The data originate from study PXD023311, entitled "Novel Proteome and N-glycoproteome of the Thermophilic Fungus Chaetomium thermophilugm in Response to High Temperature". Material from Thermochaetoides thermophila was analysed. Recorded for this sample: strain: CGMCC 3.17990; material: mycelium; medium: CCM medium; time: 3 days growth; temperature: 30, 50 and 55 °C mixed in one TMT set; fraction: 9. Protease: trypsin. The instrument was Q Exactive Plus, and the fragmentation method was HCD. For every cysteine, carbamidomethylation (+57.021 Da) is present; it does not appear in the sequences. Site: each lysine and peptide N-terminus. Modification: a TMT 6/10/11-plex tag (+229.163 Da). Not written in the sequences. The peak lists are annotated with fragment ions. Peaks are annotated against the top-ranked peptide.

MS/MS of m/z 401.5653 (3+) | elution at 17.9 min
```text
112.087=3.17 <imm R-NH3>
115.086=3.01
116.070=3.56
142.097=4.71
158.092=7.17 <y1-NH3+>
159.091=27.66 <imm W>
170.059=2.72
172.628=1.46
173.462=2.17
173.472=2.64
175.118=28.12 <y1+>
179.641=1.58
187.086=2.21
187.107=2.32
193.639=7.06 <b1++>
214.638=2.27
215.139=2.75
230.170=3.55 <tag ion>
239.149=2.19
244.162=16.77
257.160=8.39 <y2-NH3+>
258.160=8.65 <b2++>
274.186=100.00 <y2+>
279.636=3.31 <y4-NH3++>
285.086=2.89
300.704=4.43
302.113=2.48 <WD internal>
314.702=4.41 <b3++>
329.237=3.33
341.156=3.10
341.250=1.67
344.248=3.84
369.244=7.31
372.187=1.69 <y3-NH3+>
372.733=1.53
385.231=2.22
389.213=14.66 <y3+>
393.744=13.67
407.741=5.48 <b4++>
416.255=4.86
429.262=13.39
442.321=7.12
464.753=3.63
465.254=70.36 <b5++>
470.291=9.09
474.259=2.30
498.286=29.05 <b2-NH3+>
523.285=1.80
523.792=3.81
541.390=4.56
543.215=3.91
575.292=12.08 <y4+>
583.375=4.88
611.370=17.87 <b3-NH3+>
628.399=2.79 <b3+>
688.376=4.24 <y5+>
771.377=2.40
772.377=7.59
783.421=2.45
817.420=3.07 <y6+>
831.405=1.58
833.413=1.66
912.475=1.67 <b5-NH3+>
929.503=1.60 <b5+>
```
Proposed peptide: RELWDVR (confident)
PTMs: only the fixed ones; Error: -2.5 ppm; Bonds covered: 6 of 6; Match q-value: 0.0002